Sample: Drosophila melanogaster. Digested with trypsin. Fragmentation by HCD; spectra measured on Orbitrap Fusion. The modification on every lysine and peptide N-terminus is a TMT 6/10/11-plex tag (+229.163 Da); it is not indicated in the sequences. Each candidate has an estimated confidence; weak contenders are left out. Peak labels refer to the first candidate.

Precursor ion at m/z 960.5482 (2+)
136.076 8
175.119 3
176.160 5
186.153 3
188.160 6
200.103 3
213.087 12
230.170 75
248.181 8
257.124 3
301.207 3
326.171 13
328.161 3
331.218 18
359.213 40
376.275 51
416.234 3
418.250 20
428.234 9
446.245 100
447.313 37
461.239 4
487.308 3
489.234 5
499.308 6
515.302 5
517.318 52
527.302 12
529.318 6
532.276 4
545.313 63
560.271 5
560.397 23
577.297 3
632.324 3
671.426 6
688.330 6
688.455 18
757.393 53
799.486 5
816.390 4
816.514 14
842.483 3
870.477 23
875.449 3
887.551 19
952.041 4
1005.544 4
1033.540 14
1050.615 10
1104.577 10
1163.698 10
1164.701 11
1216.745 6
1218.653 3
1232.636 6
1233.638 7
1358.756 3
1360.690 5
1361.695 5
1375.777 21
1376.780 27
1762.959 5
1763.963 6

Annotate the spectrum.
376.275: y1 +K; 447.313: y2 +A; 560.397: y3 +L; 688.455: y4 +Q; 816.514: y5 +Q; 887.551: y6 +A; 1050.615: y7 +Y; 1163.698: y8 +L; 1375.777: y10 +PD; 359.213: b1 +E; 446.245: b2 +S; 545.313: b3 +V; 757.393: b5 +PD; 870.477: b6 +L; 1033.540: b7 +Y; 1104.577: b8 +A; 1232.636: b9 +Q; 1360.690: b10 +Q; 671.426: y4-17; 799.486: y5-17; 1358.756: y10-17; 428.234: b2-18; 527.302: b3-18; 331.218: a1; 418.250: a2; 517.318: a3; 842.483: a6; 1005.544: a7; 200.103: int(AQ); 213.087: int(PD); 257.124: int(QQ); 326.171: int(PDL); 328.161: int(AQQ); 489.234: int(PDLY); 560.271: int(PDLYA); 688.330: int(PDLYAQ); 136.076: Imm-Y; 230.170: tag ion; 1164.701: y8 isotope; 1233.638: b9 isotope; 1361.695: b10 isotope; 1376.780: y10 isotope

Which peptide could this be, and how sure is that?
ESVPDLYAQQLAK [99%]

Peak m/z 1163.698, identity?
The annotation at m/z 1163.698 is y8, which stands for the last 8 residues (LYAQQLAK), charge 1+.

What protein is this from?
Probable 2-oxoadipate dehydrogenase complex component E1 homolog (Oadh, Q9VA02), residues 456 to 468.

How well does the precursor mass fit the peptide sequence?
The m/z calculates to 960.5458, so the error is +2.5 ppm.